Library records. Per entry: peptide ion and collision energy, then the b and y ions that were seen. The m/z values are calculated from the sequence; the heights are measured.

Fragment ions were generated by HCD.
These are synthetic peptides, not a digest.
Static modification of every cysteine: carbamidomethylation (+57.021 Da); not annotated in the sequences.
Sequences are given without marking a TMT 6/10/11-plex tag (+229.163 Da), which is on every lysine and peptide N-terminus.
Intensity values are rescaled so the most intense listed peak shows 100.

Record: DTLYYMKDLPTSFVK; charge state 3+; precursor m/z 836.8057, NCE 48
mz=345.197 intensity=100 assignment=b1
mz=376.276 intensity=99 assignment=y1
mz=446.245 intensity=95 assignment=b2
mz=475.344 intensity=29 assignment=y2
mz=559.329 intensity=83 assignment=b3
mz=622.413 intensity=12 assignment=y3
mz=687.381 intensity=5 assignment=b7^2
mz=709.445 intensity=14 assignment=y4
mz=722.392 intensity=65 assignment=b4
mz=744.894 intensity=35 assignment=b8^2
mz=801.436 intensity=3 assignment=b9^2
mz=810.492 intensity=6 assignment=y5
mz=885.456 intensity=35 assignment=b5
mz=907.545 intensity=19 assignment=y6
mz=1016.496 intensity=9 assignment=b6
mz=1017.537 intensity=3 assignment=b13^2

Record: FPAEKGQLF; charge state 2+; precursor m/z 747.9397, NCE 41
mz=166.086 intensity=3 assignment=y1
mz=279.170 intensity=2 assignment=y2
mz=377.239 intensity=97 assignment=b1
mz=474.291 intensity=8 assignment=b2
mz=516.318 intensity=7 assignment=b5^2
mz=544.829 intensity=14 assignment=b6^2
mz=545.328 intensity=17 assignment=b3
mz=559.824 intensity=3 assignment=y8^2
mz=608.858 intensity=34 assignment=b7^2
mz=665.400 intensity=7 assignment=b8^2
mz=674.371 intensity=32 assignment=b4
mz=821.508 intensity=31 assignment=y5
mz=950.551 intensity=22 assignment=y6
mz=1021.588 intensity=15 assignment=y7
mz=1118.641 intensity=100 assignment=y8

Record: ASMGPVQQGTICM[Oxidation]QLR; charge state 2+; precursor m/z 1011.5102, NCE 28
mz=175.119 intensity=67 assignment=y1
mz=301.207 intensity=100 assignment=b1
mz=388.239 intensity=67 assignment=b2
mz=519.280 intensity=100 assignment=b3
mz=576.301 intensity=100 assignment=b4
mz=772.422 intensity=67 assignment=b6
mz=900.481 intensity=67 assignment=b7
mz=994.481 intensity=33 assignment=y8
mz=1028.540 intensity=33 assignment=b8

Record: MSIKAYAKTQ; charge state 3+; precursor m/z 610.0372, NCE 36
mz=147.076 intensity=30 assignment=y1
mz=248.124 intensity=14 assignment=y2
mz=361.211 intensity=57 assignment=b1
mz=420.245 intensity=9 assignment=y5^2
mz=448.243 intensity=44 assignment=b2
mz=459.796 intensity=68 assignment=b4^2
mz=495.315 intensity=71 assignment=b5^2
mz=576.846 intensity=82 assignment=b6^2
mz=605.382 intensity=50 assignment=y3
mz=612.365 intensity=46 assignment=b7^2
mz=634.392 intensity=61 assignment=y7^2
mz=676.419 intensity=77 assignment=y4
mz=690.934 intensity=31 assignment=y8^2
mz=734.450 intensity=100 assignment=y9^2
mz=790.994 intensity=11 assignment=b8^2
mz=839.482 intensity=46 assignment=y5
mz=910.520 intensity=50 assignment=y6
mz=918.585 intensity=6 assignment=b4
mz=989.622 intensity=6 assignment=b5
mz=1152.685 intensity=11 assignment=b6
mz=1223.722 intensity=9 assignment=b7

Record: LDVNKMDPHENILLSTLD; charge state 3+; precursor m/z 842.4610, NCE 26
mz=247.129 intensity=6 assignment=y2
mz=348.177 intensity=2 assignment=y3
mz=435.209 intensity=2 assignment=y4
mz=458.281 intensity=3 assignment=b2
mz=514.829 intensity=1 assignment=b5^2
mz=548.293 intensity=3 assignment=y5
mz=580.349 intensity=1 assignment=b6^2
mz=637.863 intensity=100 assignment=b7^2
mz=661.377 intensity=2 assignment=y6
mz=754.918 intensity=5 assignment=b9^2
mz=774.461 intensity=1 assignment=y7
mz=819.440 intensity=5 assignment=b10^2
mz=876.461 intensity=5 assignment=b11^2
mz=933.003 intensity=9 assignment=b12^2
mz=989.545 intensity=12 assignment=b13^2
mz=1046.087 intensity=7 assignment=b14^2
mz=1089.603 intensity=3 assignment=b15^2
mz=1251.658 intensity=7 assignment=y11
mz=1274.718 intensity=2 assignment=b7

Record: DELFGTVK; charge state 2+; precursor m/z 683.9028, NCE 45
mz=345.197 intensity=79 assignment=b1
mz=376.276 intensity=56 assignment=y1
mz=474.240 intensity=100 assignment=b2
mz=475.344 intensity=17 assignment=y2
mz=576.392 intensity=9 assignment=y3
mz=587.324 intensity=38 assignment=b3
mz=633.413 intensity=20 assignment=y4
mz=734.392 intensity=15 assignment=b4
mz=780.482 intensity=12 assignment=y5
mz=791.414 intensity=15 assignment=b5
mz=892.461 intensity=9 assignment=b6
mz=893.566 intensity=2 assignment=y6
mz=991.530 intensity=2 assignment=b7
mz=1022.608 intensity=3 assignment=y7